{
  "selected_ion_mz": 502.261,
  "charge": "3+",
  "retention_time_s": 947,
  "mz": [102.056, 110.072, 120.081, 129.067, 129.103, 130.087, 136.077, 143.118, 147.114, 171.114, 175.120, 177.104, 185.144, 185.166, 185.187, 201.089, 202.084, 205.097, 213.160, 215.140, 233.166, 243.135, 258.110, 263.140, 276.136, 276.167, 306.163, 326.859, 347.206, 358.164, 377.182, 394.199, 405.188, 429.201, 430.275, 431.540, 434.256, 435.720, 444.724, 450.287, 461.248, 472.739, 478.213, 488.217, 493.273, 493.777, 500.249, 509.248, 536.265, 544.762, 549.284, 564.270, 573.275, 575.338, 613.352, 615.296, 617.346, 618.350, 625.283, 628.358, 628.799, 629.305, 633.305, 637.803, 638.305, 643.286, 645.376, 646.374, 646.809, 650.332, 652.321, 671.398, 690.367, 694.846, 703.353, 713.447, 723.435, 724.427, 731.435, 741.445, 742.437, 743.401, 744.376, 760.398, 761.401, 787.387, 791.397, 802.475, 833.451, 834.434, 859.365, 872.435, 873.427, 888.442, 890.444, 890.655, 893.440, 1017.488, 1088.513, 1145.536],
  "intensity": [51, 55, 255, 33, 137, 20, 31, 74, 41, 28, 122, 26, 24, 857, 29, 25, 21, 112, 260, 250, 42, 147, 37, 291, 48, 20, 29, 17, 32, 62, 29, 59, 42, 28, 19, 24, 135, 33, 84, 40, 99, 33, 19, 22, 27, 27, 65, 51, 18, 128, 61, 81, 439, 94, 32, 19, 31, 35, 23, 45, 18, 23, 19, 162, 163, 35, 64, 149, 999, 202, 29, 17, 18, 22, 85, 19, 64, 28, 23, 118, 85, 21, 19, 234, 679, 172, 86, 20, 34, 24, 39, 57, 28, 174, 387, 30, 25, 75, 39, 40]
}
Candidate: VIFGAETHTDKMR
Confidence in the match: secure, 99%
Alternatives: none
Modifications: none; Calculated mass: 1503.7504 Da; Matched intensity: 54%; Bond coverage: 12 of 12; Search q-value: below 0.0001; From protein: Phenylacetate-coenzyme A ligase (C3Y92_17860, A0A4P6HP09); Protein positions: 206-218; Order taken from the database: none
What each peak is: y11²⁺ 646.809; a2 185.166; y10²⁺ 573.275; b2 213.160; immonium F 120.081; y5 650.332; y7 888.442; y6 787.387; y11-H2O²⁺+i 638.305; y11-H2O²⁺ 637.803; y3 434.256; y9²⁺ 544.762; y1 175.120; FG internal 205.097; y12²⁺ 703.353; y7²⁺ 444.724; y10-H2O²⁺ 564.270; y8 1017.488; y4 549.284; y6²⁺ 394.199; immonium H 110.072; y8²⁺ 509.248; immonium E 102.056; FGA internal 276.136; y10 1145.536; y9 1088.513; GAE internal 258.110; GA internal 129.067; y7-H2O²⁺ 435.720; y2 306.163; FG-CO internal 177.104; AE internal 201.089; y11³⁺ 431.540; y12-NH3²⁺ 694.846; y5-NH3 633.305; b10²⁺ 536.265

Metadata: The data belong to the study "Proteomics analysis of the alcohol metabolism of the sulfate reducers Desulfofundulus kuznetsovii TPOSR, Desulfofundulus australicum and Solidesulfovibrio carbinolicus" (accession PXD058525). Sample conditions: material: cells; genotype: wild type; treatment: electron donor: methanol; dose: 20 mM; medium: sulfate basal medium with cobalt and vitamin B12; time: mid-exponential phase. The protease here was trypsin. Data were collected with HCD fragmentation on Orbitrap Exploris 480.